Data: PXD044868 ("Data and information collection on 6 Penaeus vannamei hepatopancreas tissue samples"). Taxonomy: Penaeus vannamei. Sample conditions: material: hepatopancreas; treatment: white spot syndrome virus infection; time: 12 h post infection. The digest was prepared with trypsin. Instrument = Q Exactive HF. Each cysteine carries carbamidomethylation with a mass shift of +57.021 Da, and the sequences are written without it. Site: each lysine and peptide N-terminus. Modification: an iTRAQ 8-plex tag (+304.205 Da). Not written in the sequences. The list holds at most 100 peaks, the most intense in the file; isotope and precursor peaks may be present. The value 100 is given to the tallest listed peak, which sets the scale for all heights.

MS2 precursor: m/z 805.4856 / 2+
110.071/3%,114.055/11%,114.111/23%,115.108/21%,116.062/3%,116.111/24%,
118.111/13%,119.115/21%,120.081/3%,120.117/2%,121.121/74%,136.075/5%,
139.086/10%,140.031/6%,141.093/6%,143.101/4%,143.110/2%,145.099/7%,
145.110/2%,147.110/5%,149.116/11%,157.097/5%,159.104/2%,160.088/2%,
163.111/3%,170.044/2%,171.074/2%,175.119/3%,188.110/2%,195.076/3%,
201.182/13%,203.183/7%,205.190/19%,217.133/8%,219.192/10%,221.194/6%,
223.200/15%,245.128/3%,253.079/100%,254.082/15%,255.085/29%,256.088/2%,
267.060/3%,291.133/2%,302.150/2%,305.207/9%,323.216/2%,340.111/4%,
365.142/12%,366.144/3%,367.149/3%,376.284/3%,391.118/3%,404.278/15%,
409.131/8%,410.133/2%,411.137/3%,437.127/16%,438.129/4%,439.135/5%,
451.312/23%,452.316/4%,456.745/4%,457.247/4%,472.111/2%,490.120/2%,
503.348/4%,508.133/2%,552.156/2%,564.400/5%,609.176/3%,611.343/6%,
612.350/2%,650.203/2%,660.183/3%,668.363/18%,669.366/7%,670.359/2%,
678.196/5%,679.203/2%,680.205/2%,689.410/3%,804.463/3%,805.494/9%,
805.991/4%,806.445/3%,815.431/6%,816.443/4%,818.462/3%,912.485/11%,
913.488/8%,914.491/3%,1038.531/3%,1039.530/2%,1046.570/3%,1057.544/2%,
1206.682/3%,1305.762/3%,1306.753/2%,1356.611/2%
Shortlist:
- VVADEIDLK: 90%
Precursor error: +1.1 ppm
Intensity explained: 31%
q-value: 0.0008
Protein: Mitochondrial proton/calcium exchanger protein (C7M84_021483, A0A423S9H9)
Species: Penaeus vannamei
Precursor neutral mass: 1608.957 Da
Order taken from the database: A3-D4, I6-D7
Ion assignments: 451.312 (y1) | 564.400 (y2) | 1206.682 (y8) | 404.278 (b1) | 503.348 (b2) | 689.410 (b4) | 818.462 (b5) | 1046.570 (b7) | 376.284 (a1) | 114.111 (reporter ion) | 115.108 (reporter ion) | 116.111 (reporter ion) | 118.111 (reporter ion) | 119.115 (reporter ion) | 120.117 (reporter ion) | 121.121 (reporter ion) | 452.316 (y1 iso1)